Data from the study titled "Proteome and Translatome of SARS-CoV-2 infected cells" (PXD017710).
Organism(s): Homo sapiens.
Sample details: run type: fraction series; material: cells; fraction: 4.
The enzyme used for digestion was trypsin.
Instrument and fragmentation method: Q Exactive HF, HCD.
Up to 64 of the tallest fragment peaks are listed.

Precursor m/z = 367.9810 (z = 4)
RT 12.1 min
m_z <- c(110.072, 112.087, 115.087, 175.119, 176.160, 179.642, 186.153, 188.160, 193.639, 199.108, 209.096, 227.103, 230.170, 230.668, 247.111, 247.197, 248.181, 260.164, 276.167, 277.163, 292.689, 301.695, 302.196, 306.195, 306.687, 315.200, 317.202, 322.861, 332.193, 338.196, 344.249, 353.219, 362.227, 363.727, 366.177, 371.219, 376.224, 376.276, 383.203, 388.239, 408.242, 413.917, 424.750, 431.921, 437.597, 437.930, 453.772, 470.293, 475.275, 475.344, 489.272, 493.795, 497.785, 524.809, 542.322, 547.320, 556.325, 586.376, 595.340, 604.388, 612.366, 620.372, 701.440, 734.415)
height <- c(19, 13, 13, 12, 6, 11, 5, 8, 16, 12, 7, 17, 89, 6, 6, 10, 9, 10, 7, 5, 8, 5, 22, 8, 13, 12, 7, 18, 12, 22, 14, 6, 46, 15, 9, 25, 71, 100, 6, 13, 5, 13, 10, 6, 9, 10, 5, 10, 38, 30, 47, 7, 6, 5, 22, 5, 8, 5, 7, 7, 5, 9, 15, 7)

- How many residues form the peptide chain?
  8 residues.

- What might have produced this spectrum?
  [+229.1629]-RPERPEVK[+229.1629] (prob. 99%)

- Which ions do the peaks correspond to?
  y1 = 376.276 | whole tag = 230.170 | b4-NH3 2+ = 376.224 | b6-NH3 2+ = 489.272 | y2 = 475.344 | y7 2+ = 542.322 | b1 2+ = 193.639 | precursor-NH3 4+ = 363.727 | y4 = 701.440 | b3 2+ = 306.687 | imm(R-NH3) = 112.087 | b6 3+ = 332.193 | b5-NH3 2+ = 424.750 | b3-NH3 = 595.340 | y6 2+ = 493.795 | y3 = 604.388 | internal-PER = 383.203 | b6 2+ = 497.785 | b3 = 612.366 | y3-H2O = 586.376 | b7 2+ = 547.320

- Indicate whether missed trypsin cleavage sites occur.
  Missed cleavages: none.

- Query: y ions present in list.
  y1, y2, y3, y4, y6 and y7.